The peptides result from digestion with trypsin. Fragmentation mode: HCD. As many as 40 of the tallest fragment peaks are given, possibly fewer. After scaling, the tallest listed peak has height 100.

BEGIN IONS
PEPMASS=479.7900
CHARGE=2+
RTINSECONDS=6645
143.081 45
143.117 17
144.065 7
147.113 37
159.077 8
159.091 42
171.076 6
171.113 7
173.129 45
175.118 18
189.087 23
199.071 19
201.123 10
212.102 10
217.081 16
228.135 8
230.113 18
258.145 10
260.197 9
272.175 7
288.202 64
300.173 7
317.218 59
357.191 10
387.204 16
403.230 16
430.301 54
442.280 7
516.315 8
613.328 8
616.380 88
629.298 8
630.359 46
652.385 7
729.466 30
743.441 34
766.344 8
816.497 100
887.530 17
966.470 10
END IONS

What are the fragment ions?
y1 at 147.11; y2 at 260.20; y3 at 317.22; y4 at 430.30; y5 at 616.38; y6 at 729.47; y7 at 816.50; y8 at 887.53; b2 at 143.08; b3 at 230.11; b3-H2O at 212.10; int. LG-CO at 143.12; int. AS at 159.08; int. LG at 171.11; int. SL-CO at 173.13; int. SL at 201.12; int. WLG at 357.19; int. SLW at 387.20; W immonium at 159.09

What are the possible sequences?
1. AASLWLGLK | 99%